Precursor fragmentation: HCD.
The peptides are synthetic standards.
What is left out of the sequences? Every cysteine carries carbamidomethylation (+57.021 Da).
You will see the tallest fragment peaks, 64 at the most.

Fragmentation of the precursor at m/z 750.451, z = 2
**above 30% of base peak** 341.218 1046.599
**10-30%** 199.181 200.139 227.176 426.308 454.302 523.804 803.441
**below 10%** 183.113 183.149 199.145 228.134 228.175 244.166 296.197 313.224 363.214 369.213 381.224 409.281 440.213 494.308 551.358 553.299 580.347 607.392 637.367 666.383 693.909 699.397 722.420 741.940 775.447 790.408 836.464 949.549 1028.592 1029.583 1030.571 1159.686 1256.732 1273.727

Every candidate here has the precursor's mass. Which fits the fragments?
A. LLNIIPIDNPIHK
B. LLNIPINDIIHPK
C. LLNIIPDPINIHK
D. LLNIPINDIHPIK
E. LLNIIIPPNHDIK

Selected: B, LLNIPINDIIHPK. b and y ion matches: 12 for A, 19 for B, 11 for C, 16 for D and 10 for E.

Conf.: high
Ion assignments: 1046.599 is y9; 341.218 is b3; 426.308 is a4; 523.804 is y9^2+; 200.139 is int LN-CO; 454.302 is b4; 227.176 is b2; 199.181 is a2; 244.166 is y2; 228.134 is int LN; 381.224 is y3; 1273.727 is y11; 580.347 is y10^2+; 1159.686 is y10; 836.464 is y7; 637.367 is y11^2+; 1256.732 is b11; 949.549 is y8; 741.940 is prec-NH3^2+; 494.308 is y4; 607.392 is y5; 666.383 is int PINDII; 722.420 is y6; 313.224 is a3; 693.909 is y12^2+; 1028.592 is y9-H2O; 553.299 is int PINDI; 440.213 is int PIND; 363.214 is y3-H2O; 551.358 is b5